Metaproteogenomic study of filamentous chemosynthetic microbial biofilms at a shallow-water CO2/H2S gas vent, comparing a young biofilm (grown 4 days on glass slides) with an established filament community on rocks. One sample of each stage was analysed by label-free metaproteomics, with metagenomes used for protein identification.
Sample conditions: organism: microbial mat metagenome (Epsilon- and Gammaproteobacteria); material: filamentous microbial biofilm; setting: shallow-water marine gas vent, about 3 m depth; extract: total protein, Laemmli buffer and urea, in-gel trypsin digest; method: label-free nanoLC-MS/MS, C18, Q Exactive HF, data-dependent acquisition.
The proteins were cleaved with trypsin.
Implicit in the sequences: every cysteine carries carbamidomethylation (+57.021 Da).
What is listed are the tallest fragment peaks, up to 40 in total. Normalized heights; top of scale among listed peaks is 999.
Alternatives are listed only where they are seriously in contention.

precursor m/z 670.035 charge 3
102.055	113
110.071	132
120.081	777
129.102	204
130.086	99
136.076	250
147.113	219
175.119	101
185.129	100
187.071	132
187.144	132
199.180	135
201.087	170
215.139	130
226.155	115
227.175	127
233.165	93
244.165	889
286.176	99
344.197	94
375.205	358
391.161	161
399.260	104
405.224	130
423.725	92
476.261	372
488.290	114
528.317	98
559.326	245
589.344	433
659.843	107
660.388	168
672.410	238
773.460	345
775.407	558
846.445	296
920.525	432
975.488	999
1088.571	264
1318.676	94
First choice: HGPIALADAELFTIALMPK
ID confidence: 99%
Modifications: none
Chemical formula: C93H150N22O25S
Calculated monoisotopic mass: 2007.0863 Da
Intensity explained: 87%
Backbone bonds with an ion: 14 of 18
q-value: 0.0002
Neutral mass: 2007.083 Da
Order taken from the database: H1-I4, A7-D8
Interpreted peaks: y1 = 147.113, y2 = 244.165, y3 = 375.205, y4 = 488.290, y5 = 559.326, y6 = 672.410, y7 = 773.460, y8 = 920.525, b4 = 405.224, b5 = 476.261, b6 = 589.344, b8 = 775.407, b9 = 846.445, b9++ = 423.725, b10 = 975.488, b11 = 1088.571, y1-H2O = 129.102, y1-NH3 = 130.086, y2-H2O = 226.155, b13-H2O = 1318.676, b13-H2O++ = 659.843, int IA = 185.129, int AD = 187.071, int TI-CO = 187.144, int AE = 201.087, int TI = 215.139, int TIA = 286.176, int TIAL = 399.260, immonium E = 102.055, immonium H = 110.071, immonium F = 120.081